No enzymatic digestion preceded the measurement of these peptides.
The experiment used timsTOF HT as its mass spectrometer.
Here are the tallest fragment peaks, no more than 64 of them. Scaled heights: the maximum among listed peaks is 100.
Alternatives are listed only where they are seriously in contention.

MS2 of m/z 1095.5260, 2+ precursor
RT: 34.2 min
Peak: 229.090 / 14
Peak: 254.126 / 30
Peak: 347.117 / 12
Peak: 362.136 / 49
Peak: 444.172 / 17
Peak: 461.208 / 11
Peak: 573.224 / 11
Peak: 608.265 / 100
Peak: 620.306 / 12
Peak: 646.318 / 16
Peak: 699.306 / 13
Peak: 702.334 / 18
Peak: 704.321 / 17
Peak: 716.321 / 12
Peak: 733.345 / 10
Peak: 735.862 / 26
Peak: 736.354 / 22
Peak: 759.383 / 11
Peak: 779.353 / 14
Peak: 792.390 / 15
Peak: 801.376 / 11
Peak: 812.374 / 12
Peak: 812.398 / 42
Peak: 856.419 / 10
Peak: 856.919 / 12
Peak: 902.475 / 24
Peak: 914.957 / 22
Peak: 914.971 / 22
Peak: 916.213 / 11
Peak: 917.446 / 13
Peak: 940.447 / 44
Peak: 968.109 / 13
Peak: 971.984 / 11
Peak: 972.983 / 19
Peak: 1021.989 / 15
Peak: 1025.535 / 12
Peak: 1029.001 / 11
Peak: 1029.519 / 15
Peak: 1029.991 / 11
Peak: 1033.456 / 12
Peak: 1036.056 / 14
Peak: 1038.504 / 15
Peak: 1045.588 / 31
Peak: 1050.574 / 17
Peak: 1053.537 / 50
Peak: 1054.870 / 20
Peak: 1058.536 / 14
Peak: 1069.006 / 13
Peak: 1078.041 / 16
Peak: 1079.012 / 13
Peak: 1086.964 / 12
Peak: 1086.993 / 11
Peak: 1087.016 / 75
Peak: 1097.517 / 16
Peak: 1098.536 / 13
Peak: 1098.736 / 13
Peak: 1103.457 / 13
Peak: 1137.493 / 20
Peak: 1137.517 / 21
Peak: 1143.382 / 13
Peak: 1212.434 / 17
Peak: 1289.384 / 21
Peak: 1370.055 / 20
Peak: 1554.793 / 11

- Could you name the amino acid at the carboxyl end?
  Aspartate, i.e. D.

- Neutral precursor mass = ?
  The value is 2189.037 Da, the product of (m/z − 1.00728) and 2.

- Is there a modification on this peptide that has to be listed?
  No modifications to list.

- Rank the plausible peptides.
  1) NRPDSELQLSTGNGLFVNND (near certain, 99%)

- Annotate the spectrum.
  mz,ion
254.126,b2-NH3
362.136,y3
444.172,y4-NH3
461.208,y4
608.265,y5
699.306,b6
704.321,y6-NH3
812.398,b7
856.419,b16-H2O^2
856.919,b16-NH3^2
914.957,b17^2
940.447,b8
971.984,b18^2
1025.535,a9
1029.001,b19^2
1029.991,y19-NH3^2
1033.456,y10-NH3
1038.504,y19^2
1053.537,b9
1087.016,prec-NH3^2
1137.517,y11